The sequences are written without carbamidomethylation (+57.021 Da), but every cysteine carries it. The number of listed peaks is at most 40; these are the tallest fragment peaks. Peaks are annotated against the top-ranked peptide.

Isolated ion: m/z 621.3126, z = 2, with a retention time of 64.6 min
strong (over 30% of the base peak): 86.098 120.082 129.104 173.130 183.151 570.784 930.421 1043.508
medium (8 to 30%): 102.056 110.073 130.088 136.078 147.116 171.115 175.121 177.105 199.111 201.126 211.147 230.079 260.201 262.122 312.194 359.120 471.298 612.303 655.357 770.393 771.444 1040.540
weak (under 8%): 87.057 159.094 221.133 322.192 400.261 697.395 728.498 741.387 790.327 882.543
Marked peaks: [(175.121, "y1"), (322.192, "y2"), (655.357, "y5"), (770.393, "y6"), (930.421, "y7"), (1043.508, "y8"), (570.784, "y9++"), (199.111, "b2"), (312.194, "b3"), (171.115, "a2"), (612.303, "precursor-H2O++"), (183.151, "internal-PL-CO"), (211.147, "internal-PL"), (86.098, "immonium L/I"), (120.082, "immonium F")]
Peptide call: TPLCDSFVFR [0.99]
Molecular formula: C56H84N14O16S
Mass error: +15.8 ppm
Explained intensity: 60%
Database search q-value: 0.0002
Source protein: Fatty acid CoA ligase Acsl3 (ACSL3, O95573)
Position in protein: 426-435
Taxon: Homo sapiens
Cleavage: one end was not made by the enzyme

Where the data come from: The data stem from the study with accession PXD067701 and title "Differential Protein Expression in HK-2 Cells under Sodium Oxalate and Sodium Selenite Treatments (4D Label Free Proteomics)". The sample was obtained from Homo sapiens. Sample conditions: strain: HK-2; material: cells; treatment: sodium oxalate. The proteins underwent trypsin digestion. These are HCD spectra acquired on Q Exactive.